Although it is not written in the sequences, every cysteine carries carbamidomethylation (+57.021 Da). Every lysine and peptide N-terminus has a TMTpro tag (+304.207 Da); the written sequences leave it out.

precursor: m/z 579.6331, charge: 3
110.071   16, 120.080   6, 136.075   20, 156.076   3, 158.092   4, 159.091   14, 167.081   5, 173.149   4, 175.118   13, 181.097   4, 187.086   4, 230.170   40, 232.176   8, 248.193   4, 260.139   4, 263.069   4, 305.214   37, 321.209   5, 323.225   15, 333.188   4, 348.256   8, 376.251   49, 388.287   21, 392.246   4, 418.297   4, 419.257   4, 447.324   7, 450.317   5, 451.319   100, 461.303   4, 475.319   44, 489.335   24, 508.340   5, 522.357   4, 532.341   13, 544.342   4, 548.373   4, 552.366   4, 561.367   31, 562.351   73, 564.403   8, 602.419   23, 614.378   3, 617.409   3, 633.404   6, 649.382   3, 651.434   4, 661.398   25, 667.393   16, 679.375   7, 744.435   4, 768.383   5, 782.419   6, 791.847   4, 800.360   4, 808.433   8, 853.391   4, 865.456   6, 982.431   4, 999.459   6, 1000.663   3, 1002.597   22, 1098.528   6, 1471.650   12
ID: AVWM(+15.99)M(+15.99)DSEK (secure)
Chemical formula: C63[13C]14H123N13[15N]4O23S2; Calculated mass: 1735.8770 Da; Precursor mass error: +0.3 ppm; Share of listed intensity explained: 50%; Backbone bonds with an ion: 7 of 8; Source protein: E3 ubiquitin-protein ligase NEDD4 (Nedd4, P46935); Protein positions: 798-806; Organism: Mus musculus; Order not fixed by the main ion series: S7-E8
Fragment assignments: 159.091 [W immonium]; 263.069 [int(M(+15.99)D)]; 305.214 [tag ion]; 348.256 [a1]; 376.251 [b1]; 447.324 [a2]; 451.319 [y1]; 475.319 [b2]; 562.351 [y2-H2O]; 633.404 [a3]; 649.382 [y3-H2O]; 661.398 [b3]; 667.393 [y3]; 744.435 [b4-CH4SO]; 782.419 [y4]; 808.433 [b4]; 865.456 [y5-CH4SO]

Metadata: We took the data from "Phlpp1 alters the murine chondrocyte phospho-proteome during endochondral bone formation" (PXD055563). The specimen is from Mus musculus. Conditions of this sample: material: chondrocytes; extract: total protein (unenriched); fraction: 05. Proteins were proteolysed with trypsin. Instrument used: Orbitrap Fusion Lumos.